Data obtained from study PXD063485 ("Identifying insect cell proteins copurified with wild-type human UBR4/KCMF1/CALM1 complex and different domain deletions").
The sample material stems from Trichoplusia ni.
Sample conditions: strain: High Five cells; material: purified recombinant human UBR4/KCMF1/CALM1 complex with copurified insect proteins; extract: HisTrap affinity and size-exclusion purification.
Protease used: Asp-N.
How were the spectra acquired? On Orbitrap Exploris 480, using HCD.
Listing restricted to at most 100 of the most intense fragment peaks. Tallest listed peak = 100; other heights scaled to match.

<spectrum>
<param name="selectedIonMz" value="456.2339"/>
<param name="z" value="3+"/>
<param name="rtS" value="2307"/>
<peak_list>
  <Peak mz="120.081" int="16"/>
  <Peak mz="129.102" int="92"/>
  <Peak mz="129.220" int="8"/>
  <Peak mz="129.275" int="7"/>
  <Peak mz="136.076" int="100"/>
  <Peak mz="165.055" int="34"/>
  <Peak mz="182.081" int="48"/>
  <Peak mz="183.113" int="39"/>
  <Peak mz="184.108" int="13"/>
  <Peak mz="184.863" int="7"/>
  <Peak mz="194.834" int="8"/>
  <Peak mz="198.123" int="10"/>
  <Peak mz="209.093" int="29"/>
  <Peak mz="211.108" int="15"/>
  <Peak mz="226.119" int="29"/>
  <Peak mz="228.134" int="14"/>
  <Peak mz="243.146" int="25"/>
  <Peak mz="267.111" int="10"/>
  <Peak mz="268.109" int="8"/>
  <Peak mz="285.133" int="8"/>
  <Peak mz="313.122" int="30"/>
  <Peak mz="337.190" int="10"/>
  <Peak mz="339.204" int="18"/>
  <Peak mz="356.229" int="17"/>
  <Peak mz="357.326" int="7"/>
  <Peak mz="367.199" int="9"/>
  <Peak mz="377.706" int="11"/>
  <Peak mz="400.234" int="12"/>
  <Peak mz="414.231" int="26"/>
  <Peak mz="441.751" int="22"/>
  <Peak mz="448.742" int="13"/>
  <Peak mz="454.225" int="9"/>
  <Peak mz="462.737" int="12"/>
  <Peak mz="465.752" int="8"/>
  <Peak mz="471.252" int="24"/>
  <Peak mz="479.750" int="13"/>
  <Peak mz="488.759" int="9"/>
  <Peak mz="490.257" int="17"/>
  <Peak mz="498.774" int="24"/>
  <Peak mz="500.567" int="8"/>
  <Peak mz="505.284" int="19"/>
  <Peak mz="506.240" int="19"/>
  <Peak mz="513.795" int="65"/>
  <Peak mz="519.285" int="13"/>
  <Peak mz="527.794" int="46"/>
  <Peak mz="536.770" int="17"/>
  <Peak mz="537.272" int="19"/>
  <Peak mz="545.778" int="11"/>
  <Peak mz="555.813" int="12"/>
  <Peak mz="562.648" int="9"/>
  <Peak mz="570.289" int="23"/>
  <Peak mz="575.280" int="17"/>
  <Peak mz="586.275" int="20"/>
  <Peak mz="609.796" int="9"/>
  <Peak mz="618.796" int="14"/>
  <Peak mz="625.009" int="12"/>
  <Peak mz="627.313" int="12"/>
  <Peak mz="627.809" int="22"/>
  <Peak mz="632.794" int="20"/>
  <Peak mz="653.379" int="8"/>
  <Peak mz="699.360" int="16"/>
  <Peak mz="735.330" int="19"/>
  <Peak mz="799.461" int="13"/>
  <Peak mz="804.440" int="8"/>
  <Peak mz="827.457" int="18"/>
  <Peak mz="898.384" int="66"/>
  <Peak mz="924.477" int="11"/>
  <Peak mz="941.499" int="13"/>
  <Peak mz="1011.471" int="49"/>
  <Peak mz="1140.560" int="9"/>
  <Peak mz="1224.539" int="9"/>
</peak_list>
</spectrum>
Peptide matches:
* LNKIYREHMY 0.99
Formula: C62H95N17O16S | Calculated monoisotopic mass: 1365.6863 Da | Explained intensity: 36% | Cleavages seen: 7 of 9 | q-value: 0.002 | Organism: Trichoplusia ni | Order not shown by the fragments: R6-H8
Annotation: {"136.076": "imm(Y)", "182.081": "y_1", "211.108": "b_2-NH3", "228.134": "b_2", "313.122": "y_2", "339.204": "b_3-NH3", "356.229": "b_3", "506.240": "y_7²⁺", "519.285": "b_8-NH3²⁺", "527.794": "b_8²⁺", "570.289": "y_8²⁺", "586.275": "internal YREH", "618.796": "y_9-NH3²⁺", "627.313": "y_9²⁺", "735.330": "y_5", "898.384": "y_6", "1011.471": "y_7"}